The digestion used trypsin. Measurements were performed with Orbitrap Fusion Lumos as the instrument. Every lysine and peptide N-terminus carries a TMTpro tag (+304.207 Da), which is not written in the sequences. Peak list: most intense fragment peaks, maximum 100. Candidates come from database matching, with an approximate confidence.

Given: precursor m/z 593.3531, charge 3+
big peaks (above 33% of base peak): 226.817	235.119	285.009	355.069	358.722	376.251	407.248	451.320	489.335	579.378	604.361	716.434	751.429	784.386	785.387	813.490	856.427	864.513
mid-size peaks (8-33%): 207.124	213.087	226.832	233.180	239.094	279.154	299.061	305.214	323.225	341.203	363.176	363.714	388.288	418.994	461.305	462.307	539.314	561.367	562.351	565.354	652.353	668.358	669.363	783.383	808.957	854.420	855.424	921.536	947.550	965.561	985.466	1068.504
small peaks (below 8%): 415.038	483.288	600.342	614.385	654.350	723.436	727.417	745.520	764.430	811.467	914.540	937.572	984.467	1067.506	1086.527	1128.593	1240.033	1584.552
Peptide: ALN[+0.9840]FLTPHQK
Certainty: 99%
Mods: deamidation on N3
Chemical formula: C70[13C]14H134N16[15N]4O21
Theoretical neutral mass: 1777.0384 Da
Cleavages seen: 9 of 9
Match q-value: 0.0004
Residues the ladder does not order: none
Fragment matches:
* 451.320 = y1
* 579.378 = y2
* 716.434 = y3
* 358.722 = y3²⁺
* 813.490 = y4
* 407.248 = y4²⁺
* 914.540 = y5
* 376.251 = b1
* 489.335 = b2
* 604.361 = b3
* 751.429 = b4
* 864.513 = b5
* 965.561 = b6
* 600.342 = b8²⁺
* 561.367 = y2-H2O
* 562.351 = y2-NH3
* 947.550 = b6-H2O
* 723.436 = a4
* 937.572 = a6
* 207.124 = int. PH-CO
* 235.119 = int. PH
* 363.176 = int. PHQ
* 305.214 = intact tag